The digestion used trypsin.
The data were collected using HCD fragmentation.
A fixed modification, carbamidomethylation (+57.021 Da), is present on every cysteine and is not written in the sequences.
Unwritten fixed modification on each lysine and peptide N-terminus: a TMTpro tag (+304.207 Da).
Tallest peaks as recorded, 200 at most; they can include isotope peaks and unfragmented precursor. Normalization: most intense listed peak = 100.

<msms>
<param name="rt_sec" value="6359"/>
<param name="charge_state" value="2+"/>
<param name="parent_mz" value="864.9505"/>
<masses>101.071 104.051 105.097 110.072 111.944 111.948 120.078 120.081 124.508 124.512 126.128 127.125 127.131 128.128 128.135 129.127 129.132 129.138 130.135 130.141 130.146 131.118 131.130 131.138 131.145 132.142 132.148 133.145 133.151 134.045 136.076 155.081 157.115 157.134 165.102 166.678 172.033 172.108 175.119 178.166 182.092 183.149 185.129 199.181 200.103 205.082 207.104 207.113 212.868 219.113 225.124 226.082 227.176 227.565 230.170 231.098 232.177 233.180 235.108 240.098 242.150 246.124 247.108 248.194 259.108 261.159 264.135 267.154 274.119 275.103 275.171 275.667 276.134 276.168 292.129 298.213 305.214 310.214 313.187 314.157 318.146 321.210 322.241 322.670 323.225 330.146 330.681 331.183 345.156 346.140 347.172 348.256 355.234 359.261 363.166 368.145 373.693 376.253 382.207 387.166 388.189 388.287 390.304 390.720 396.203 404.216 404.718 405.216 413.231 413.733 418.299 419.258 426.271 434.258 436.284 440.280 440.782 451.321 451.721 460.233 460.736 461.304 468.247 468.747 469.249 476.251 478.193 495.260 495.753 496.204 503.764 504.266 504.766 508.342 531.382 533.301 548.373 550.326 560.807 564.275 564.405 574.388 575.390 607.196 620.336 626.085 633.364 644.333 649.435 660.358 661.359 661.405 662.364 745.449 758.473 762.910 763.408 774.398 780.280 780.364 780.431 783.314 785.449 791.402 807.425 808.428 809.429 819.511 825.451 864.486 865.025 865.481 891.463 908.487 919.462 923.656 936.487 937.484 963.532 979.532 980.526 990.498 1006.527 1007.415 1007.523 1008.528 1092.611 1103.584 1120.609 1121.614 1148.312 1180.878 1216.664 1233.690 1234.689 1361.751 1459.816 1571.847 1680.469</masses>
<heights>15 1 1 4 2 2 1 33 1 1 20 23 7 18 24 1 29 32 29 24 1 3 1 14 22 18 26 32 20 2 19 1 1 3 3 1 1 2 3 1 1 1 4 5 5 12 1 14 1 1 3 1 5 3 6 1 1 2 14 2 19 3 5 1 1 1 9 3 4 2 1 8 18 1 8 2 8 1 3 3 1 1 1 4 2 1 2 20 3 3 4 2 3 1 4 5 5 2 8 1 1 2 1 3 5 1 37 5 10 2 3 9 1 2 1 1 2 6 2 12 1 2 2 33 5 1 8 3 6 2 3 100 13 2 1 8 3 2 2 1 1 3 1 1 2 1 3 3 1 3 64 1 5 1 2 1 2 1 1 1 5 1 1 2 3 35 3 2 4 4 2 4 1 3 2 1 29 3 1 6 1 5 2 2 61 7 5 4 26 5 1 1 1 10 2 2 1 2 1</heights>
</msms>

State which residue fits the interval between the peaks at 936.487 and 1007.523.
Between the peaks lies a gap of 71.036, matching alanine (A), for which the residue mass is 71.037.

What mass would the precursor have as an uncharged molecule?
Neutral mass: 1727.886 Da; formula: (m/z − 1.00728) × 2.

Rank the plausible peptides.
NNQFQALLQYAD (prob. 99%)

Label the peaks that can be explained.
101.071: imm. Q, 120.081: imm. F, 126.128: reporter, 127.125: reporter, 127.131: reporter, 128.128: reporter, 128.135: reporter, 129.127: reporter, 129.132: reporter, 129.138: reporter, 130.135: reporter, 130.141: reporter, 130.146: reporter, 131.130: reporter, 131.138: reporter, 131.145: reporter, 132.142: reporter, 132.148: reporter, 133.145: reporter, 133.151: reporter, 136.076: imm. Y, 205.082: y2+, 298.213: ALL internal, 305.214: intact tag, 313.187: QAL internal, 347.172: FQA internal, 355.234: LLQ internal, 363.166: QYA internal, 368.145: y3+, 405.216: LQY internal, 419.258: b1+, 426.271: QALL internal, 476.251: LQYA internal, 478.193: y4-H2O+, 496.204: y4+, 533.301: b2+, 633.364: a3+, 644.333: b3-NH3+, 661.359: b3+, 662.364: b3+ iso1, 780.431: a4+, 791.402: b4-NH3+, 808.428: b4+, 809.429: b4+ iso1, 908.487: a5+, 919.462: b5-NH3+, 936.487: b5+, 937.484: b5+ iso1, 979.532: a6+, 980.526: a6+ iso1, 990.498: b6-NH3+, 1007.523: b6+, 1008.528: b6+ iso1, 1092.611: a7+, 1103.584: b7-NH3+, 1120.609: b7+, 1121.614: b7+ iso1, 1216.664: b8-NH3+, 1233.690: b8+, 1234.689: b8+ iso1, 1361.751: b9+

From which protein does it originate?
Polypyrimidine tract-binding protein 3 (PTBP3, O95758, Homo sapiens), residues 217 to 228; the same sequence is also encoded elsewhere (other genes: 1).

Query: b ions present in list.
b1, b2, b3, b4, b5, b6, b7, b8 and b9.

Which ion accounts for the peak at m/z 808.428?
m/z 808.428 is labelled b4+, which refers to the first 4 residues (NNQF), charge 1+.